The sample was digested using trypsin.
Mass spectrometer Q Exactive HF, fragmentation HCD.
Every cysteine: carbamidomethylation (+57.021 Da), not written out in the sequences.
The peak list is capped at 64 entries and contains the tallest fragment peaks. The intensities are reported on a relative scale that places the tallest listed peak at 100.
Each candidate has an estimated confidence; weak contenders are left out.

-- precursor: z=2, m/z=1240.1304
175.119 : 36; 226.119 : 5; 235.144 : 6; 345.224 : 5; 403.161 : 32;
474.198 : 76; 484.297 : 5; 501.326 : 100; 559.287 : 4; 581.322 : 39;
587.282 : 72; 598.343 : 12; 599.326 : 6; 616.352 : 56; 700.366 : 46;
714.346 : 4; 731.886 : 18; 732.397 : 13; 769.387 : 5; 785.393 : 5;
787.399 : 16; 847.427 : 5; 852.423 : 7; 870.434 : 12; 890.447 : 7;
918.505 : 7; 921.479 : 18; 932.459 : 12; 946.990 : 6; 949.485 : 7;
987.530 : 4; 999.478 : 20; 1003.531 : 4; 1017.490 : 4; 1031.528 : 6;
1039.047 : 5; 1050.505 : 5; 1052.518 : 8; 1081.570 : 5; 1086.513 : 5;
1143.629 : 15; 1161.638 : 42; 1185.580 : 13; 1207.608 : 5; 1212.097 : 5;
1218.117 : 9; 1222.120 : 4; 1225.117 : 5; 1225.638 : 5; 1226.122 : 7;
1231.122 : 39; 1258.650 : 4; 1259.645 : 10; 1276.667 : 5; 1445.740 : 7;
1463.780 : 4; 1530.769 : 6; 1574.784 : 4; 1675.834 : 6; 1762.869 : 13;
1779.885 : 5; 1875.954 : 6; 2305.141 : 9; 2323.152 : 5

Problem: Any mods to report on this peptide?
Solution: Yes. Mods: cyclisation to pyroglutamate on the N-terminus.

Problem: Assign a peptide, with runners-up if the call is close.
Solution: [Gln->pyro-Glu]-QYQALLSTESVDLVFADDGIRR (confidence 99%)

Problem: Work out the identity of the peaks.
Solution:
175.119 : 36 [y1]; 226.119 : 5 [?]; 235.144 : 6 [?]; 345.224 : 5 [?]; 403.161 : 32 [b3];
474.198 : 76 [b4]; 484.297 : 5 [y4-NH3]; 501.326 : 100 [y4]; 559.287 : 4 [a5]; 581.322 : 39 [?];
587.282 : 72 [b5]; 598.343 : 12 [y5-H2O]; 599.326 : 6 [y5-NH3]; 616.352 : 56 [y5]; 700.366 : 46 [b6];
714.346 : 4 [?]; 731.886 : 18 [y13++]; 732.397 : 13 [?]; 769.387 : 5 [b7-H2O]; 785.393 : 5 [y7-NH3];
787.399 : 16 [b7]; 847.427 : 5 [?]; 852.423 : 7 [?]; 870.434 : 12 [b8-H2O]; 890.447 : 7 [y16++];
918.505 : 7 [?]; 921.479 : 18 [?]; 932.459 : 12 [y8-NH3]; 946.990 : 6 [y17++]; 949.485 : 7 [y8];
987.530 : 4 [?]; 999.478 : 20 [b9-H2O]; 1003.531 : 4 [y18++]; 1017.490 : 4 [b9]; 1031.528 : 6 [y9-NH3];
1039.047 : 5 [y19++]; 1050.505 : 5 [?]; 1052.518 : 8 [?]; 1081.570 : 5 [?]; 1086.513 : 5 [b10-H2O];
1143.629 : 15 [y10-H2O]; 1161.638 : 42 [y10]; 1185.580 : 13 [b11-H2O]; 1207.608 : 5 [?]; 1212.097 : 5 [?];
1218.117 : 9 [?]; 1222.120 : 4 [?]; 1225.117 : 5 [?]; 1225.638 : 5 [?]; 1226.122 : 7 [?];
1231.122 : 39 [precursor-H2O++]; 1258.650 : 4 [y11-H2O]; 1259.645 : 10 [y11-NH3]; 1276.667 : 5 [y11]; 1445.740 : 7 [y13-NH3];
1463.780 : 4 [?]; 1530.769 : 6 [b14]; 1574.784 : 4 [y14-NH3]; 1675.834 : 6 [y15-NH3]; 1762.869 : 13 [y16-NH3];
1779.885 : 5 [y16]; 1875.954 : 6 [y17-NH3]; 2305.141 : 9 [b21]; 2323.152 : 5 [?]

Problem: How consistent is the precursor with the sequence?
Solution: Theoretical m/z = 1240.1268, thus error = +2.9 ppm.

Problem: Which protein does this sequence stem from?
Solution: ATP-dependent protease ATPase subunit HslU (hslU, Q0KF69), residues 354 to 375.

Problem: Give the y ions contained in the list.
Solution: y1, y4, y5, y8, y10, y11, y13, y16, y17, y18 and y19.

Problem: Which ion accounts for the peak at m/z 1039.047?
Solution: m/z 1039.047 corresponds to y19++, i.e. the last 19 residues (ALLSTESVDLVFADDGIRR), charge 2+.